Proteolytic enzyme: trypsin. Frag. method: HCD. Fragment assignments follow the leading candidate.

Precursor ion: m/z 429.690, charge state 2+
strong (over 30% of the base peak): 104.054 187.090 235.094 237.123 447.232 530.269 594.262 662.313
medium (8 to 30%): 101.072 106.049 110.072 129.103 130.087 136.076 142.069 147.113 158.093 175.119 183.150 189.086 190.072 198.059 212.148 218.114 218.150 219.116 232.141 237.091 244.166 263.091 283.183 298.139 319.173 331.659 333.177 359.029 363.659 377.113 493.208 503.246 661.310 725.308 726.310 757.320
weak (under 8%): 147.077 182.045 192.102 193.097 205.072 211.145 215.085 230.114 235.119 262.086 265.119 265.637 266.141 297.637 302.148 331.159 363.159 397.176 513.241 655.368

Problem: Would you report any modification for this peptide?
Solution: Yes, specifically carbamidomethylation on C4.

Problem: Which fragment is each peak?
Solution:
mz,ion
147.113,y1
218.150,y2
333.177,y3
493.208,y4
594.262,y5
757.320,y6
265.119,b2
129.103,y1-H2O
130.087,y1-NH3
237.123,a2
377.113,int(TC[+57.0215]D)
136.076,Imm-Y

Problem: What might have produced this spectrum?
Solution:
#1 TYTC[+57.0215]DAK [0.90]

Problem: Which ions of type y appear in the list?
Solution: y1, y2, y3, y4, y5 and y6.

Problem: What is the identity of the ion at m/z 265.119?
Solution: m/z 265.119 is due to b2, that is, the first 2 residues (TY), charge 1+.